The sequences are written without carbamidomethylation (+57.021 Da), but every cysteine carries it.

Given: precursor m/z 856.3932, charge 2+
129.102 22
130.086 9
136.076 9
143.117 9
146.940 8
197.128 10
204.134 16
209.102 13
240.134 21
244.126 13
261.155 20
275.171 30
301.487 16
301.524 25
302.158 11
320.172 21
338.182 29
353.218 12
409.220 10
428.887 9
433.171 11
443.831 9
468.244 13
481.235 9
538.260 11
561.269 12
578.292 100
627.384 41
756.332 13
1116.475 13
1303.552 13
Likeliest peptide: LSHAECTATYPGYNK - 0.99
Modifications: only the fixed ones
Formula: C74H110N20O25S
Error: +2.7 ppm
Matched intensity: 57%
Backbone bonds with an ion: 7 of 14
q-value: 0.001
Neutral mass: 1710.772 Da
Peak identities: [(129.102, "y1-18"), (130.086, "y1-17"), (136.076, "immonium Y"), (209.102, "internal HA"), (244.126, "y2-17"), (261.155, "y2"), (320.172, "b3-18"), (338.182, "b3"), (409.220, "b4"), (481.235, "y4"), (538.260, "b5"), (561.269, "y5-17"), (578.292, "y5"), (756.332, "y13(2+)"), (1116.475, "b10-18"), (1303.552, "y11")]

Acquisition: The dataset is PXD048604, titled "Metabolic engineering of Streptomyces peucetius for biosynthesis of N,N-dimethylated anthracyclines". Sample from Streptomyces peucetius subsp. caesius. The protease used was trypsin. For these measurements the instrument was Q Exactive HF and fragmentation was done by HCD.